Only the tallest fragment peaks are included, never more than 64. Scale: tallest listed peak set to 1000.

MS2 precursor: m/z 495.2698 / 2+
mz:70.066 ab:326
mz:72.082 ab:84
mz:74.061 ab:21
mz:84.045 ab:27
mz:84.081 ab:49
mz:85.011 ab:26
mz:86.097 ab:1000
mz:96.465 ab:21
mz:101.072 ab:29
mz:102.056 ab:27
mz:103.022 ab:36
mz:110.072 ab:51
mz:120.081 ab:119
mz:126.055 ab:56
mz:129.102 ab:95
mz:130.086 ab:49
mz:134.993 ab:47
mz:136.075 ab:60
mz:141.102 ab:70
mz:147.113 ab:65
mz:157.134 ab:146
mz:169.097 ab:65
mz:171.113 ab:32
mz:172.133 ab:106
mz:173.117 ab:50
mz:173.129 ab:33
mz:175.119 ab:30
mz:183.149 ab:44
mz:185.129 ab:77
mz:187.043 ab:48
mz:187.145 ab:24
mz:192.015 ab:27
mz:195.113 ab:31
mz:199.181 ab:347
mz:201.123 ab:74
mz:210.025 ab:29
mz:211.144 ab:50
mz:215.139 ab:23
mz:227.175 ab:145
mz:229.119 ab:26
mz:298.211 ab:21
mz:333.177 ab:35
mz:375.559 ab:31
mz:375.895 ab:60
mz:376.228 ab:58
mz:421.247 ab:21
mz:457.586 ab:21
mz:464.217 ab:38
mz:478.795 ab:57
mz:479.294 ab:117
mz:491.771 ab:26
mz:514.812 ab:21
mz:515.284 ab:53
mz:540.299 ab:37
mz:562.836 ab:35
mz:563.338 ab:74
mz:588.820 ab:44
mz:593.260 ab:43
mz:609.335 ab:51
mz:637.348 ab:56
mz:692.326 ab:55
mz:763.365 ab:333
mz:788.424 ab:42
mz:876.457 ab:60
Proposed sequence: LLAVEMGEK - almost certain
Elemental formula: C43H76N10O14S
Matched intensity: 56%
Bonds covered: 7 of 8
Source protein: Diacylglycerol O-acyltransferase 1 (WBGene00118769, A0A2A6CGI2)
Taxon: Pristionchus pacificus
Observed mass: 988.525 Da
Fragment matches: 86.097 (L/I immonium) | 199.181 (a2) | 763.365 (y7) | 157.134 (LA-CO internal) | 227.175 (b2) | 129.102 (y1-H2O) | 72.082 (V immonium) | 185.129 (LA internal) | 201.123 (VE-CO internal) | 147.113 (y1) | 876.457 (y8) | 692.326 (y6) | 84.081 (K-NH3 immonium) | 130.086 (y1-NH3) | 593.260 (y5) | 464.217 (y4) | 333.177 (y3) | 171.113 (AV internal) | 102.056 (E immonium) | 84.045 (E-H2O immonium) | 229.119 (VE internal) | 298.211 (b3)

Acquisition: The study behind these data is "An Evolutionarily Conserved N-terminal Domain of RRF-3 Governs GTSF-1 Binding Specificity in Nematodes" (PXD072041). Species in the dataset: Caenorhabditis briggsae and Pristionchus pacificus. Proteins were proteolysed with trypsin. Mass spectrometer Q Exactive Plus, fragmentation HCD.